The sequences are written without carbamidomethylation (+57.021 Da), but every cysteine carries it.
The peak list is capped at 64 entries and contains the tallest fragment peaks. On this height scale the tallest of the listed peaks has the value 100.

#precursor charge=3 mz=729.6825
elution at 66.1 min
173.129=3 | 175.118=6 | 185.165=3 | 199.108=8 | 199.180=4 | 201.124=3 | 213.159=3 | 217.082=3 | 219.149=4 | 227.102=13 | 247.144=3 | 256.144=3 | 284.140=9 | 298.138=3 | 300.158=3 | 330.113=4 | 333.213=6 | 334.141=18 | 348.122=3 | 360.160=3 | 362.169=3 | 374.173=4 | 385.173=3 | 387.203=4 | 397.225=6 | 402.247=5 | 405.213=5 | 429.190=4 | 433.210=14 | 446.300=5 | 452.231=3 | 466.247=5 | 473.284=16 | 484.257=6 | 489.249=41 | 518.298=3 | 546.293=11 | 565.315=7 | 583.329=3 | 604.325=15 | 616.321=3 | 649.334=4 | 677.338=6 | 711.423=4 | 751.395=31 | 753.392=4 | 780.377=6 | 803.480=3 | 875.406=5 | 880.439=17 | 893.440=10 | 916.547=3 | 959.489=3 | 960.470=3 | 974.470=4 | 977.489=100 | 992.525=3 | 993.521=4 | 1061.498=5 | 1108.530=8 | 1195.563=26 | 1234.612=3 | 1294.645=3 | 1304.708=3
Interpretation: ADFVLMDTVSMPEFMANLR
Confidence: 0.99
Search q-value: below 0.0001; From protein: Unconventional myosin-Id (MYO1D, O94832); Protein positions: 12-30
Peak identities:
173.129=3 int(TV-CO) | 175.118=6 y1+ | 185.165=3 int(VL-CO) | 199.108=8 int(PE-CO) | 199.180=4 unknown | 201.124=3 int(TV) | 213.159=3 int(VL) | 217.082=3 int(DT) | 219.149=4 int(FV-CO) | 227.102=13 int(PE) | 247.144=3 int(FV) | 256.144=3 unknown | 284.140=9 unknown | 298.138=3 unknown | 300.158=3 unknown | 330.113=4 int(MDT-H2O) | 333.213=6 unknown | 334.141=18 b3+ | 348.122=3 int(MDT) | 360.160=3 int(LMD) | 362.169=3 int(DFV) | 374.173=4 int(PEF) | 385.173=3 unknown | 387.203=4 unknown | 397.225=6 unknown | 402.247=5 y3+ | 405.213=5 a4+ | 429.190=4 unknown | 433.210=14 b4+ | 446.300=5 unknown | 452.231=3 unknown | 466.247=5 unknown | 473.284=16 y4+ | 484.257=6 unknown | 489.249=41 y8++ | 518.298=3 a5+ | 546.293=11 b5+ | 565.315=7 unknown | 583.329=3 unknown | 604.325=15 y5+ | 616.321=3 unknown | 649.334=4 unknown | 677.338=6 b6+ | 711.423=4 unknown | 751.395=31 y6+ | 753.392=4 unknown | 780.377=6 unknown | 803.480=3 unknown | 875.406=5 b8-H2O+ | 880.439=17 y7+ | 893.440=10 unknown | 916.547=3 unknown | 959.489=3 y8-H2O+ | 960.470=3 y8-NH3+ | 974.470=4 b9-H2O+ | 977.489=100 y8+ | 992.525=3 unknown | 993.521=4 unknown | 1061.498=5 b10-H2O+ | 1108.530=8 y9+ | 1195.563=26 y10+ | 1234.612=3 unknown | 1294.645=3 unknown | 1304.708=3 unknown

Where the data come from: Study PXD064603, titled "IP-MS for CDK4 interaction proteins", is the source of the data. Derived from Homo sapiens. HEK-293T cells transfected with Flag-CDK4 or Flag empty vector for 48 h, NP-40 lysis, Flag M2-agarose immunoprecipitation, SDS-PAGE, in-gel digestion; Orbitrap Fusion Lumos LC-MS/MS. Conditions of this sample: strain: HEK-293T; material: cells; genotype: Flag-CDK4 overexpression; treatment: anti-Flag immunoprecipitation; time: 48 h after transfection; extract: Flag M2-agarose pull-down, SDS-PAGE. enzyme=trypsin. The fragmentation method was HCD, and the measurements were made on Orbitrap Fusion Lumos.